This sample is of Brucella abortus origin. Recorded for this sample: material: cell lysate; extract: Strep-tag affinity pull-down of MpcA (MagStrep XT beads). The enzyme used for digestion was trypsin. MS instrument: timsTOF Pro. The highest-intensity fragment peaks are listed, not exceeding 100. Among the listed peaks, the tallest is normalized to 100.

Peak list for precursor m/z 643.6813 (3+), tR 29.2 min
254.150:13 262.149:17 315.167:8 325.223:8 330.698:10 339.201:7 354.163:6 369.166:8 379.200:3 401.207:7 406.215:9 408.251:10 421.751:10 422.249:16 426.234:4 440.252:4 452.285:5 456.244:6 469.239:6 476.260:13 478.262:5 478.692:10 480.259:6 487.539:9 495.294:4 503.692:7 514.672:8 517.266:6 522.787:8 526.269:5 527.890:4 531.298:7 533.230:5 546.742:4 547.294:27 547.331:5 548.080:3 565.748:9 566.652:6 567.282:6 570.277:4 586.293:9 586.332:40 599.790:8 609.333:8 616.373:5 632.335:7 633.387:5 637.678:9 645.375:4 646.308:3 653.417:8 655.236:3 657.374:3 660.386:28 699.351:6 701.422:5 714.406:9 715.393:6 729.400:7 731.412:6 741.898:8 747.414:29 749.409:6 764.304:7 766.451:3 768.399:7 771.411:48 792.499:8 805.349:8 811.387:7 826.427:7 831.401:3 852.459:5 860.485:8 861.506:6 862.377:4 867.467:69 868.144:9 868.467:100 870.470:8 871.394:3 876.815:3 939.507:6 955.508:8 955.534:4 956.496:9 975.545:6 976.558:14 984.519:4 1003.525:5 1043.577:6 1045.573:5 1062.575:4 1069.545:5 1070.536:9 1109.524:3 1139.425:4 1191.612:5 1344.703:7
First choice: HAPAVAISINSPGGAPVQSR
ID confidence: 99%
Modified residues: none | Formula: C83H137N27O26 | Intensity explained: 44% | Bond coverage: 11 of 19 | Taxon: Brucella abortus | Order not fixed by the main ion series: H1-V5, P16-Q18, S19-R20
Explained peaks: y9 at 868.467; y8 at 771.411; y5 at 586.332; b8 at 747.414; b7 at 660.386; b6 at 547.294; y2 at 262.149; b5 at 476.260; b7(2+) at 330.698; b9-H2O(2+) at 421.751; prec-H2O(3+) at 637.678; b9 at 860.485; y10 at 955.508; internal SIN at 315.167; b11-NH3(2+) at 522.787; b11(2+) at 531.298; y16-NH3(2+) at 768.399; b8-H2O at 729.400; b11-H2O at 1043.577; y10-H2O(2+) at 469.239; y18-NH3(2+) at 852.459; y11-H2O(2+) at 526.269; y11 at 1069.545; internal PAVAI at 452.285; y6 at 657.374